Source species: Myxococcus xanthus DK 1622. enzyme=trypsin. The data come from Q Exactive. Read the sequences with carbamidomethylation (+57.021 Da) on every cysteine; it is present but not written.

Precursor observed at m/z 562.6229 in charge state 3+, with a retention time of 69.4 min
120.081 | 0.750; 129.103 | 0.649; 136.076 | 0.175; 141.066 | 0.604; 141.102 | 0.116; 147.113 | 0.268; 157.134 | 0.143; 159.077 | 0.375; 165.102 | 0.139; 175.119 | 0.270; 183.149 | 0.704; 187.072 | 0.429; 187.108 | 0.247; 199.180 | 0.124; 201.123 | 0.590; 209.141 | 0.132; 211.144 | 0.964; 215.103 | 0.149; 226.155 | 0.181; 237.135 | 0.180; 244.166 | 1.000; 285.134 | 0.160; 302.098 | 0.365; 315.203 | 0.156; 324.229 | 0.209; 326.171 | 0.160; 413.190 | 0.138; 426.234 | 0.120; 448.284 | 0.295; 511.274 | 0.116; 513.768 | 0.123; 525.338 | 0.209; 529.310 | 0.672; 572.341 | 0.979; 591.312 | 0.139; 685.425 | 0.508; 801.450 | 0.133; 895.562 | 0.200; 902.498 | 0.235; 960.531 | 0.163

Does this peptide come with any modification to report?
No modifications to list.

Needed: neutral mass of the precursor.
First m/z − 1.00728, then × 3: 1684.847 Da.

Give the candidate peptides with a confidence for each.
ADDVVFHTFEPLAPK [very strong]

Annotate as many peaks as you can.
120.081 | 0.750 [Imm-F]; 129.103 | 0.649 [y1-H2O]; 136.076 | 0.175 [n/a]; 141.066 | 0.604 [n/a]; 141.102 | 0.116 [n/a]; 147.113 | 0.268 [y1]; 157.134 | 0.143 [n/a]; 159.077 | 0.375 [a2]; 165.102 | 0.139 [n/a]; 175.119 | 0.270 [n/a]; 183.149 | 0.704 [n/a]; 187.072 | 0.429 [b2]; 187.108 | 0.247 [n/a]; 199.180 | 0.124 [n/a]; 201.123 | 0.590 [n/a]; 209.141 | 0.132 [n/a]; 211.144 | 0.964 [n/a]; 215.103 | 0.149 [n/a]; 226.155 | 0.181 [y2-H2O]; 237.135 | 0.180 [n/a]; 244.166 | 1.000 [y2]; 285.134 | 0.160 [n/a]; 302.098 | 0.365 [b3]; 315.203 | 0.156 [y3]; 324.229 | 0.209 [n/a]; 326.171 | 0.160 [n/a]; 413.190 | 0.138 [n/a]; 426.234 | 0.120 [n/a]; 448.284 | 0.295 [n/a]; 511.274 | 0.116 [y9-H2O 2+]; 513.768 | 0.123 [n/a]; 525.338 | 0.209 [y5]; 529.310 | 0.672 [n/a]; 572.341 | 0.979 [n/a]; 591.312 | 0.139 [n/a]; 685.425 | 0.508 [n/a]; 801.450 | 0.133 [y7]; 895.562 | 0.200 [n/a]; 902.498 | 0.235 [y8]; 960.531 | 0.163 [n/a]

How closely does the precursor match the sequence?
A theoretical m/z of 562.6226 puts the error at +0.5 ppm.

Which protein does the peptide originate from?
Winged helix DNA-binding domain-containing protein (MXAN_5528, Q1D102), residues 362 to 376.

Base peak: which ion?
m/z 244.166 = y2; the last 2 residues (PK), charge 1+.